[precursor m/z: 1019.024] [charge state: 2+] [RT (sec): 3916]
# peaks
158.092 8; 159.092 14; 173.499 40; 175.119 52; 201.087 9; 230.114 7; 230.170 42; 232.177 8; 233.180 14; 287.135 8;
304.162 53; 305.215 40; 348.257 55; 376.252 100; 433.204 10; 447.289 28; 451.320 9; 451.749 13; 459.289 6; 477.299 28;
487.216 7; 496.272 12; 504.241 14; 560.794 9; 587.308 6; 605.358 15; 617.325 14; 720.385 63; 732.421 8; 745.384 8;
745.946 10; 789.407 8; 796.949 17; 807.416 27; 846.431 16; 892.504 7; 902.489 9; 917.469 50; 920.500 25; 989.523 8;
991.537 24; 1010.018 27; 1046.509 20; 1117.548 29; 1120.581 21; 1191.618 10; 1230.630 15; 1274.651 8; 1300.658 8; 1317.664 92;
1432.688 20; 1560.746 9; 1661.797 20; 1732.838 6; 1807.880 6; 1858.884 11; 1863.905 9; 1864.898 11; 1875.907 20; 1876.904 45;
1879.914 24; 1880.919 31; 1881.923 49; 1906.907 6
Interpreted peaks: 175.119 y1 +R, 304.162 y2 +E, 433.204 y3 +E, 504.241 y4 +A, 617.325 y5 +L, 745.384 y6 +Q, 846.431 y7 +T, 917.469 y8 +A, 1046.509 y9 +E, 1117.548 y10 +A, 1230.630 y11 +L, 1317.664 y12 +S, 1432.688 y13 +D, 1560.746 y14 +Q, 1661.797 y15 +T, 376.252 b1 +(tmtpro)-A, 477.299 b2 +T, 605.358 b3 +Q, 720.385 b4 +D, 807.416 b5 +S, 920.500 b6 +L, 991.537 b7 +A, 1120.581 b8 +E, 1191.618 b9 +A, 158.092 y1-NH3, 287.135 y2-NH3, 487.216 y4-NH3, 459.289 b2-H2O, 789.407 b5-H2O, 902.489 b6-H2O, 1274.651 b10-H2O, 348.257 a1, 892.504 a6, 1010.018 precursor-H2O 2+, 201.087 int(AE), 230.114 int(TQ), 305.215 cleaved tag
Likeliest peptide: (tmtpro)-ATQDSLAEATQLAEER
Chance of being right: 99%
Mods: a TMTpro tag on the N-terminus; Chemical formula: C78[13C]7H142N22[15N]2O33; Calculated monoisotopic mass: 2036.0347 Da; Explained intensity: 67%; Bond coverage: 15 of 15; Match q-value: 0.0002

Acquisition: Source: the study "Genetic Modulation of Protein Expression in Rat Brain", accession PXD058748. The sample is from Rattus norvegicus. Conditions of this sample: material: whole brain. Enzyme used for proteolysis: trypsin. Mass spectrometer: Orbitrap Fusion. Fragmentation method: HCD.